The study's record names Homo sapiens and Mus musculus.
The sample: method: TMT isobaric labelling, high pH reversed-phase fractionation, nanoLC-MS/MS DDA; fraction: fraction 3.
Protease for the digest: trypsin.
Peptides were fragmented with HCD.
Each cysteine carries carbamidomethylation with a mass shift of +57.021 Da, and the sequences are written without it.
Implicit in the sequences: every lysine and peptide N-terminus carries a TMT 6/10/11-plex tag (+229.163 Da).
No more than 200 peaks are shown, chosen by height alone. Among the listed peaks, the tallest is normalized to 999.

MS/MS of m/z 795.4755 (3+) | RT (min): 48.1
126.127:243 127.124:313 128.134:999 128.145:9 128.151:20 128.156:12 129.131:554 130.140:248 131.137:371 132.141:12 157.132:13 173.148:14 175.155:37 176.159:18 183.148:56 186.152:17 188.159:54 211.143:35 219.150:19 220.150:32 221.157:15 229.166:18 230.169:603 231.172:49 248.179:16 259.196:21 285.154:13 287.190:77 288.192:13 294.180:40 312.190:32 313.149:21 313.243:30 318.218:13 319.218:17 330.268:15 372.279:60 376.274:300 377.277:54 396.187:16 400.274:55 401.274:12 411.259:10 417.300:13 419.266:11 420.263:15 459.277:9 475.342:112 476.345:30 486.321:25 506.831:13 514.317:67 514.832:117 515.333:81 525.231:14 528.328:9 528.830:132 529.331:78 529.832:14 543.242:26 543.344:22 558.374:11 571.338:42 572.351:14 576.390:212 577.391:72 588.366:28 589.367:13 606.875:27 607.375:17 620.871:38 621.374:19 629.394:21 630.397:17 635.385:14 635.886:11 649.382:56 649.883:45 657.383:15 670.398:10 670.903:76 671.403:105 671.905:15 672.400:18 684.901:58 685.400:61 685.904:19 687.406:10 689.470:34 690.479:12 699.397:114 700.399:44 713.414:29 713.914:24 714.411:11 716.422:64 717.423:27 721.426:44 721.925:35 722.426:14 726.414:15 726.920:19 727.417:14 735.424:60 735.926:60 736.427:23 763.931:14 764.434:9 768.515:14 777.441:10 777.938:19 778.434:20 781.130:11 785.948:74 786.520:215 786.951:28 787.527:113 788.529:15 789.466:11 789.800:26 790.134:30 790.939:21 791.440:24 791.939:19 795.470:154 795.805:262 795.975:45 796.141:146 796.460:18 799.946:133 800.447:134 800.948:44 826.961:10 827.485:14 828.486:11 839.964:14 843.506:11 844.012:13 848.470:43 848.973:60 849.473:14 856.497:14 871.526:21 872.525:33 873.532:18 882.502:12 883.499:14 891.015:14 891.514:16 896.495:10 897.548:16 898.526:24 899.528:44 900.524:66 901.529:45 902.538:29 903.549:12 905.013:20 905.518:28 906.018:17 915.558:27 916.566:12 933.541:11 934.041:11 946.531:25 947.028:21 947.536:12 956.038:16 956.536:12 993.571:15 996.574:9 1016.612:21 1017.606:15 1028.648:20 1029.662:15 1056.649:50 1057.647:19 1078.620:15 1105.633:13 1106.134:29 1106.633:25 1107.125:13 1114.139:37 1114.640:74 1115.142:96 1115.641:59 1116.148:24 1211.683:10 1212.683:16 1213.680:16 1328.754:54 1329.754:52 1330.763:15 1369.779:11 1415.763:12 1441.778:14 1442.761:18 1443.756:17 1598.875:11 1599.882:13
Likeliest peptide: GLNGQKPSGATEPITVK 0.99
Mass error: +0.1 ppm | Share of listed intensity explained: 76% | Backbone bonds with an ion: 15 of 16 | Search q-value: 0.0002 | Observed mass: 2383.405 Da | Stretches of unproven order: P7-S8
Matched peaks: 376.274 = y1 +K, 475.342 = y2 +V, 576.390 = y3 +T, 689.470 = y4 +I, 786.520 = y5 +P, 915.558 = y6 +E, 1016.612 = y7 +T, 1328.754 = y11, 843.506 = y12 2+ +K, 287.190 = b1 +G, 400.274 = b2 +L, 514.317 = b3 +N, 571.338 = b4 +G, 699.397 = b5 +Q, 1056.649 = b6 +K, 528.830 = b6 2+, 620.871 = b8 2+ +PS, 649.382 = b9 2+ +G, 684.901 = b10 2+ +A, 735.424 = b11 2+ +T, 1598.875 = b12 +E, 799.946 = b12 2+, 848.470 = b13 2+ +P, 905.013 = b14 2+ +I, 558.374 = y3-H2O, 768.515 = y5-H2O, 898.526 = y13-H2O 2+, 726.414 = b11-H2O 2+, 790.939 = b12-H2O 2+, 839.964 = b13-NH3 2+, 896.495 = b14-NH3 2+, 946.531 = b15-H2O 2+, 259.196 = a1, 372.279 = a2, 486.321 = a3, 543.344 = a4, 671.403 = a5, 789.466 = p-H2O 3+, 789.800 = p-NH3 3+, 795.470 = p 3+, 183.148 = int(PI-CO), 211.143 = int(PI), 285.154 = int(LNG), 294.180 = int(PIT-H2O), 312.190 = int(PIT), 313.149 = int(PSGA), 411.259 = int(PITV), 543.242 = int(PSGATE), 657.383 = int(NGQK), 230.169 = cleaved tag, 126.127 = reporter ion, 127.124 = reporter ion, 128.134 = reporter ion, 129.131 = reporter ion, 130.140 = reporter ion, 131.137 = reporter ion, 132.141 = reporter ion isotope, 231.172 = cleaved tag isotope, 288.192 = b1 isotope, 377.277 = y1 isotope, 401.274 = b2 isotope, 476.345 = y2 isotope, 529.331 = b6 2+ isotope, 529.832 = b6 2+ 2nd isotope, 577.391 = y3 isotope, 621.374 = b8 2+ isotope, 649.883 = b9 2+ isotope, 672.400 = a5 isotope, 685.400 = b10 2+ isotope, 685.904 = b10 2+ 2nd isotope, 690.479 = y4 isotope, 700.399 = b5 isotope, 726.920 = b11-H2O 2+ isotope, 727.417 = b11-H2O 2+ 2nd isotope, 735.926 = b11 2+ isotope, 736.427 = b11 2+ 2nd isotope, 787.527 = y5 isotope, 788.529 = y5 2nd isotope, 790.134 = p-NH3 3+ isotope, 791.440 = b12-H2O 2+ isotope, 791.939 = b12-H2O 2+ 2nd isotope, 795.805 = p 3+ isotope, 796.141 = p 3+ 2nd isotope, 800.447 = b12 2+ isotope, 800.948 = b12 2+ 2nd isotope, 844.012 = y12 2+ isotope, 848.973 = b13 2+ isotope, 849.473 = b13 2+ 2nd isotope, 905.518 = b14 2+ isotope, 906.018 = b14 2+ 2nd isotope, 916.566 = y6 isotope, 947.028 = b15-H2O 2+ isotope, 947.536 = b15-H2O 2+ 2nd isotope, 1057.647 = b6 isotope, 1329.754 = y11 isotope, 1330.763 = y11 2nd isotope, 1599.882 = b12 isotope